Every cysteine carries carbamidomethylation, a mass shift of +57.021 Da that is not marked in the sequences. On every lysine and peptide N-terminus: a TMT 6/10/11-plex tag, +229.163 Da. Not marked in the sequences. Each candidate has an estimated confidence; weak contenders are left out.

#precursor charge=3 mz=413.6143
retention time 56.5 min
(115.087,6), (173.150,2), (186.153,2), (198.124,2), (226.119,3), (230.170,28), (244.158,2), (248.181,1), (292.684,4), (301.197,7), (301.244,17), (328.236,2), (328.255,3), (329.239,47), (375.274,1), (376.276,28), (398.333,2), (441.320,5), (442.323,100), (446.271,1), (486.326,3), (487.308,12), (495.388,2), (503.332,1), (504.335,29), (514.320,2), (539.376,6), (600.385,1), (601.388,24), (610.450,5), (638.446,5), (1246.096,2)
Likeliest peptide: VLPVPQK (prob. 0.99)
Modifications: only the fixed ones | Monoisotopic mass: 1237.8164 Da | Precursor error: +3.8 ppm | Share of listed intensity explained: 91% | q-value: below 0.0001 | Measured neutral mass: 1237.821 Da | Order not shown by the fragments: none
Peak annotations:
(115.087,6) = ?, (173.150,2) = ?, (186.153,2) = ?, (198.124,2) = internal-PQ-CO, (226.119,3) = internal-PQ, (230.170,28) = whole tag, (244.158,2) = y2-NH3^2+, (248.181,1) = ?, (292.684,4) = y3-NH3^2+, (301.197,7) = y3^2+, (301.244,17) = a1, (328.236,2) = ?, (328.255,3) = ?, (329.239,47) = b1, (375.274,1) = ?, (376.276,28) = y1, (398.333,2) = ?, (441.320,5) = ?, (442.323,100) = b2, (446.271,1) = ?, (486.326,3) = y2-H2O, (487.308,12) = y2-NH3, (495.388,2) = ?, (503.332,1) = ?, (504.335,29) = y2, (514.320,2) = ?, (539.376,6) = b3, (600.385,1) = ?, (601.388,24) = y3, (610.450,5) = a4, (638.446,5) = b4, (1246.096,2) = ?

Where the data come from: The material is from Mus musculus. Conditions of this sample: material: skeletal muscle. Protein cleavage by trypsin. Instrument used: Q Exactive HF.